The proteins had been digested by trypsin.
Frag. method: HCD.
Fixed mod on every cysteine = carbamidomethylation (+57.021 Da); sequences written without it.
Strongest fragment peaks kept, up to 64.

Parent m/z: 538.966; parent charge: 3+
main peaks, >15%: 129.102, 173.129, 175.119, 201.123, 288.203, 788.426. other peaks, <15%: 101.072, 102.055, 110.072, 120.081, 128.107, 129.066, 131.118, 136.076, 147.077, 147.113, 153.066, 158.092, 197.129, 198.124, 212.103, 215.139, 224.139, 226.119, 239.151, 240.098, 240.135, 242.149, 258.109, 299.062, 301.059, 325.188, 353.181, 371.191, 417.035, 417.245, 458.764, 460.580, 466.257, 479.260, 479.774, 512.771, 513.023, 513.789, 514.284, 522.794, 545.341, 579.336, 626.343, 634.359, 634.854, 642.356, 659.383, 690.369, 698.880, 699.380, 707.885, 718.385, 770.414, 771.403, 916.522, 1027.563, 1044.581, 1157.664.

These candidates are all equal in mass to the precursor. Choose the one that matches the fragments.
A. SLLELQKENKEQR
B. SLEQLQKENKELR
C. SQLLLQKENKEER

B

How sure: very high
Ion assignments: 175.119 [y_1 +R] | 288.203 [y_2 +L] | 417.245 [y_3 +E] | 545.341 [y_4 +K] | 659.383 [y_5 +N] | 788.426 [y_6 +E] | 916.522 [y_7 +K] | 458.764 [y_7 2+] | 1044.581 [y_8 +Q] | 522.794 [y_8 2+] | 1157.664 [y_9 +L] | 579.336 [y_9 2+] | 707.885 [y_11 2+ +EQ] | 201.123 [b_2 +SL] | 158.092 [y_1-NH3] | 642.356 [y_5-NH3] | 770.414 [y_6-H2O] | 771.403 [y_6-NH3] | 513.789 [y_8-H2O 2+] | 514.284 [y_8-NH3 2+] | 634.359 [y_10-H2O 2+] | 634.854 [y_10-NH3 2+] | 698.880 [y_11-H2O 2+] | 173.129 [a_2] | 240.098 [int EQ-H2O] | 242.149 [int QL] | 258.109 [int EQ] | 353.181 [int LEQ-H2O] | 371.191 [int LEQ] | 101.072 [imm(Q)] | 102.055 [imm(E)] | 699.380 [y_11-H2O 2+ 13C]